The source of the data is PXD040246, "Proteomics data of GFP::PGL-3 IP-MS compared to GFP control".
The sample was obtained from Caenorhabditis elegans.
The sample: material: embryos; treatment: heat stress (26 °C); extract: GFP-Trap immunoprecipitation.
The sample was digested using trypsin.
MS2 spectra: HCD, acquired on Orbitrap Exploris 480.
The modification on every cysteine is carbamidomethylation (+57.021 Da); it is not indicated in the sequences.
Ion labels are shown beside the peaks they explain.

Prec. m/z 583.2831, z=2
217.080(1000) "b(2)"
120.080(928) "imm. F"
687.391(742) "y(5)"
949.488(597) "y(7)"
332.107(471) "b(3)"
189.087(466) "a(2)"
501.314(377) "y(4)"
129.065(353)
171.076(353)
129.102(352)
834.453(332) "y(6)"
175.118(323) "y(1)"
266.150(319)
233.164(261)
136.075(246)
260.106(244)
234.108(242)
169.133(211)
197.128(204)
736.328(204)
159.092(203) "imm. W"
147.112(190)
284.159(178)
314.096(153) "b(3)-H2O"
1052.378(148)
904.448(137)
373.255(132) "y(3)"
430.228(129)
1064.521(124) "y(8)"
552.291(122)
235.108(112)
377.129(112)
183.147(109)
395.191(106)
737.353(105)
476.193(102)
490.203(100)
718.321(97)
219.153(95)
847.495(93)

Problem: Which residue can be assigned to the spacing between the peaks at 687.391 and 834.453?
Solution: The spacing comes out at 147.062. That corresponds to phenylalanine (F), residue mass 147.068.

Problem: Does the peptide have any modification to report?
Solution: No, none.

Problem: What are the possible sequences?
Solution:
* TDDFWQVVR (prob. 99%)

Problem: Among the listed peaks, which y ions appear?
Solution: y1, y3, y4, y5, y6, y7 and y8.

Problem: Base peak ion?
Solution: Peak m/z 217.080 -> b(2): the first 2 residues (TD), charge 1+.

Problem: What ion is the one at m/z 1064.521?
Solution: m/z 1064.521 is labelled y(8), which refers to the last 8 residues (DDFWQVVR), charge 1+.